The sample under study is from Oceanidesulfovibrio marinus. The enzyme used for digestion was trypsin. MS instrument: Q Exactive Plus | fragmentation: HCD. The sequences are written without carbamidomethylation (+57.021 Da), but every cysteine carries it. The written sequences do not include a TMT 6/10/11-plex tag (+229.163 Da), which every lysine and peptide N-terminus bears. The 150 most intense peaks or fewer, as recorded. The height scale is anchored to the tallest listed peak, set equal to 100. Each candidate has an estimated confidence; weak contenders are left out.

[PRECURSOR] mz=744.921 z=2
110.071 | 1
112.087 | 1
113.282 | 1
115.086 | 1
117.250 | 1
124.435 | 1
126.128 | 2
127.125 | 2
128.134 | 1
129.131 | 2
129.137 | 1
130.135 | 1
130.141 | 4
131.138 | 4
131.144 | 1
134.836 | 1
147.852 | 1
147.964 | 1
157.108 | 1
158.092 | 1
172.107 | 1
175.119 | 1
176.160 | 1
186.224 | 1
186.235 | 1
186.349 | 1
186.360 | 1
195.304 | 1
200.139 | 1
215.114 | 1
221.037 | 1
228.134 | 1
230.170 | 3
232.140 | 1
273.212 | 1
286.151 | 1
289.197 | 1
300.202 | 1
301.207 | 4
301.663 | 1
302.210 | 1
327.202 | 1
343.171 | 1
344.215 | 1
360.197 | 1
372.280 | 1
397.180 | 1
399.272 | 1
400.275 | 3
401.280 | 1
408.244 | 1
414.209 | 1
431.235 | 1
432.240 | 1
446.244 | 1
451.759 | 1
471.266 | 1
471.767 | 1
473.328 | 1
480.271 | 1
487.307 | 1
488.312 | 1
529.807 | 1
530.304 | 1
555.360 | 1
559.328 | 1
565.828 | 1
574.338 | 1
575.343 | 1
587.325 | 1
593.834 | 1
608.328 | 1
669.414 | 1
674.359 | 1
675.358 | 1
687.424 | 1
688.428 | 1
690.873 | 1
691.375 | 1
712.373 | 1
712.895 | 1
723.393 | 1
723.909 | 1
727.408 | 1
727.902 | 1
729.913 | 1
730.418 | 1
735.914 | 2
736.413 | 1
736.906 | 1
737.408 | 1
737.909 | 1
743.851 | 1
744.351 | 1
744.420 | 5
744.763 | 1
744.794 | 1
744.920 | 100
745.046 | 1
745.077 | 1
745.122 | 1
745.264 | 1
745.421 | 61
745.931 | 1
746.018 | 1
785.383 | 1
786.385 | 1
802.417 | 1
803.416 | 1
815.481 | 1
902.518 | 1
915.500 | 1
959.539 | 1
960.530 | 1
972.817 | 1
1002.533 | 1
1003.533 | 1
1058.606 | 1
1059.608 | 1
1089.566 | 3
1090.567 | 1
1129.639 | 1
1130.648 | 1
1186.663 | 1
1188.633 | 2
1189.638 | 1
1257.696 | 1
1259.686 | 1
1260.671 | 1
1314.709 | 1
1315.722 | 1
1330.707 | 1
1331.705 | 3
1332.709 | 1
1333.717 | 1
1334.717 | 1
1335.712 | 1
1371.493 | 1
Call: AVSSIQSGVAGAGR
ID confidence: 99%
Calculated mass: 1487.8259 Da; Matched intensity: 63%; Backbone bonds with an ion: 13 of 13; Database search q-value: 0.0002; Measured neutral mass: 1487.827 Da; Stretches of unproven order: none
Assignments: R-NH3 immonium at 112.087 | tag reporter at 126.128 | tag reporter at 127.125 | tag reporter at 128.134 | tag reporter at 129.131 | tag reporter at 129.137 | tag reporter at 130.135 | tag reporter at 130.141 | tag reporter at 131.138 | tag reporter at 131.144 | y1-H2O at 157.108 | y1-NH3 at 158.092 | y1 at 175.119 | y2-NH3 at 215.114 | internal-GVA at 228.134 | intact tag at 230.170 | y2 at 232.140 | a1 at 273.212 | y3-NH3 at 286.151 | b1 at 301.207 | b1 13C at 302.210 | y4-NH3 at 343.171 | y4 at 360.197 | a2 at 372.280 | b2 at 400.275 | b2 13C at 401.280 | y5-NH3 at 414.209 | y5 at 431.235 | y5 13C at 432.240 | b3 at 487.307 | b3 13C at 488.312 | b4 at 574.338 | b4 13C at 575.343 | y7 at 587.325 | b5-H2O at 669.414 | y8 at 674.359 | y8 13C at 675.358 | b5 at 687.424 | b5 13C at 688.428 | precursor-H2O^2 at 735.914 | precursor-H2O^2 13C at 736.413 | precursor^2 at 744.920 | y9-NH3 at 785.383 | y9-NH3 13C at 786.385 | y9 at 802.417 | y9 13C at 803.416 | b6 at 815.481 | b7 at 902.518 | y10 at 915.500 | b8 at 959.539 | y11 at 1002.533 | y11 13C at 1003.533 | b9 at 1058.606 | b9 13C at 1059.608 | y12 at 1089.566 | y12 13C at 1090.567 | b10 at 1129.639 | b10 13C at 1130.648 | b11 at 1186.663 | y13 at 1188.633 | y13 13C at 1189.638 | b12 at 1257.696 | b13 at 1314.709 | b13 13C at 1315.722